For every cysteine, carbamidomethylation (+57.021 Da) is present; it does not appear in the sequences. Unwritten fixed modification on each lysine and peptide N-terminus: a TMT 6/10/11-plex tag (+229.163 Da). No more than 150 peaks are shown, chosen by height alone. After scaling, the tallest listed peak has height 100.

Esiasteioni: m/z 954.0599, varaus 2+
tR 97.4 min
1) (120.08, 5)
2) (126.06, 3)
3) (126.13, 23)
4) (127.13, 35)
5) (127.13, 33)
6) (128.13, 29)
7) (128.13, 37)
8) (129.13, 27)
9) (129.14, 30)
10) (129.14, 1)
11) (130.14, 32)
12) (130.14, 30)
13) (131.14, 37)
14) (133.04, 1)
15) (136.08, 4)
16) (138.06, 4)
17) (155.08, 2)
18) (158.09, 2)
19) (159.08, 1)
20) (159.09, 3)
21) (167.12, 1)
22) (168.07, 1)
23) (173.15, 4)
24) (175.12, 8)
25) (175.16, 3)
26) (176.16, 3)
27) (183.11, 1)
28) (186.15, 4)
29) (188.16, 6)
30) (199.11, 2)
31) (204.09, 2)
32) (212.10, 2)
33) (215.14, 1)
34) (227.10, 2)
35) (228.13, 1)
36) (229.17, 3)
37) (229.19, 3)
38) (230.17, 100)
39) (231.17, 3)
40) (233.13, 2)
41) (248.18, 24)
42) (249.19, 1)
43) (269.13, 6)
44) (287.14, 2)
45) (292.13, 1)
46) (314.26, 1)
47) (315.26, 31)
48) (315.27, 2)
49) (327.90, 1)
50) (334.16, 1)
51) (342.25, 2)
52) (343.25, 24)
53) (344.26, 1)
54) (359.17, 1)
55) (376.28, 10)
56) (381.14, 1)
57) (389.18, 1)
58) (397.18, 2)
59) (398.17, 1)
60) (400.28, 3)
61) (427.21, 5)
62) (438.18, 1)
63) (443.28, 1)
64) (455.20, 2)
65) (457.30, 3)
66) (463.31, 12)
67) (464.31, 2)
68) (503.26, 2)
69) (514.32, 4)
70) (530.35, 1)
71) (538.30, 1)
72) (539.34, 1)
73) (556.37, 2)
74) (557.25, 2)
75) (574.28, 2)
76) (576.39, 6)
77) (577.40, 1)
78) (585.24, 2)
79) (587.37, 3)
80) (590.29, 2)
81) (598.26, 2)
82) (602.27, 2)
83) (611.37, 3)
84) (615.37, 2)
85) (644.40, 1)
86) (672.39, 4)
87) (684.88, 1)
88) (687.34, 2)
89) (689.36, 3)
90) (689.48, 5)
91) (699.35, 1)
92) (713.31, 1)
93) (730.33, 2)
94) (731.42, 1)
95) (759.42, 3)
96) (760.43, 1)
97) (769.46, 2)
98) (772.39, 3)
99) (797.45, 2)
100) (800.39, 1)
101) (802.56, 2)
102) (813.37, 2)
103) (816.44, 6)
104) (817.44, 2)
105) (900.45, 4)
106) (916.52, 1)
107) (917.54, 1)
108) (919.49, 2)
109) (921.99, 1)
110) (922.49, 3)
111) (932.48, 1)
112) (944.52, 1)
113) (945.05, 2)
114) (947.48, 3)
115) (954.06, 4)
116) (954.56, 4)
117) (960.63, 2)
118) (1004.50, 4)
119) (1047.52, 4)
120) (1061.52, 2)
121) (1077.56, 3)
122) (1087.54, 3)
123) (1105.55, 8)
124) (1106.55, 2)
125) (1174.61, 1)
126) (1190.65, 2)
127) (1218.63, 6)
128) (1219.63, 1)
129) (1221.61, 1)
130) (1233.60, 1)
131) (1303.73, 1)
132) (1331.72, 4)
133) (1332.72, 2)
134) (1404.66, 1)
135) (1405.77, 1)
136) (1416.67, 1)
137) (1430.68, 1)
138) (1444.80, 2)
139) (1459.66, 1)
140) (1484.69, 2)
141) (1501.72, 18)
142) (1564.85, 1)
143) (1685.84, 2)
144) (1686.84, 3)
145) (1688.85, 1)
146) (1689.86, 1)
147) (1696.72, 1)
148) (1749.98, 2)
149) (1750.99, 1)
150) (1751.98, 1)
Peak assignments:
tag reporter 126.13
tag reporter 127.13
tag reporter 127.13
tag reporter 128.13
tag reporter 128.13
tag reporter 129.13
tag reporter 129.14
tag reporter 129.14
tag reporter 130.14
tag reporter 130.14
tag reporter 131.14
intact tag 230.17
intact tag isotope 231.17
a1 315.26
b1 343.25
b1 isotope 344.26
y1 376.28
b2 400.28
b3 457.30
y2 463.31
y2 isotope 464.31
b4 514.32
y3 576.39
y3 isotope 577.40
a5 587.37
b5 615.37
a6 644.40
b6 672.39
y4 689.48
a7 731.42
b7 759.42
b7 isotope 760.43
y5 802.56
b8 816.44
b8 isotope 817.44
a9 919.49
precursor-H2O 2+ 945.05
b9 947.48
precursor 2+ 954.06
precursor 2+ isotope 954.56
y7 960.63
b10 1004.50
a11 1077.56
b11-H2O 1087.54
b11 1105.55
b11 isotope 1106.55
a12 1190.65
b12 1218.63
b12 isotope 1219.63
a13 1303.73
b13 1331.72
b13 isotope 1332.72
b14 1444.80
y15 1564.85
First choice: LGGGTGSGMGTLLISK, 0.99
Modifications: only the fixed ones
Formula: C77[13C]8H149N19[15N]2O25S
Error: +4.7 ppm
Backbone bonds with an ion: 15 of 15
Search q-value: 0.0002
Measured neutral mass: 1906.105 Da
Cleavage: one end was not made by the enzyme
Order not shown by the fragments: none

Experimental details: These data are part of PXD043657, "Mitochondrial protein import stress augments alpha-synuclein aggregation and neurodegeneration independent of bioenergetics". Species of origin: Mus musculus. Conditions of this sample: material: spinal cord, Triton X-100 insoluble fraction; extract: 0.5% Triton X-100 insoluble fraction. Digestion protease: trypsin. Acquisition was done on Orbitrap Fusion Lumos.